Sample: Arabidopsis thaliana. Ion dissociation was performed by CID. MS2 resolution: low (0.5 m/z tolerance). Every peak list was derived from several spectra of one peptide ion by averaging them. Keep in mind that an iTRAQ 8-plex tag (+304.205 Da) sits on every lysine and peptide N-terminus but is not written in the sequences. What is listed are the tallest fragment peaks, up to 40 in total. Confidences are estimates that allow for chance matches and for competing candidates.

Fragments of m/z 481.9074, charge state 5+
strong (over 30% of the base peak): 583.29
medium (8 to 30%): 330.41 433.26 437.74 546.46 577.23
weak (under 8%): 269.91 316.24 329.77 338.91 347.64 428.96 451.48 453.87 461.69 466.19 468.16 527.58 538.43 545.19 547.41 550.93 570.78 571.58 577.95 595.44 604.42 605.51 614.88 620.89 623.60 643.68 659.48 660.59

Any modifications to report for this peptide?
No modifications to list.

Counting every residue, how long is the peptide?
Number of residues: 15.

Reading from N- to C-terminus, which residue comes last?
K, that is, lysine.

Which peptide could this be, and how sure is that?
AGLIPPKPMVVVGSK 99%

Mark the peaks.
[(583.29, "y11+++"), (433.26, "b2"), (546.46, "b3"), (330.41, "b4++"), (659.48, "b4"), (595.44, "y3"), (547.41, "b3 isotope"), (451.48, "y1"), (538.43, "y2"), (660.59, "b4 isotope")]

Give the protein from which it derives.
Small ribosomal subunit protein bS16cy (RPS16-1, O65686), residues 80 to 94.

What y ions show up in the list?
y1, y2, y3 and y11.

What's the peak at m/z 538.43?
At m/z 538.43: y2, corresponding to the last 2 residues (SK), charge 1+.

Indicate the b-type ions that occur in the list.
b2, b3 and b4.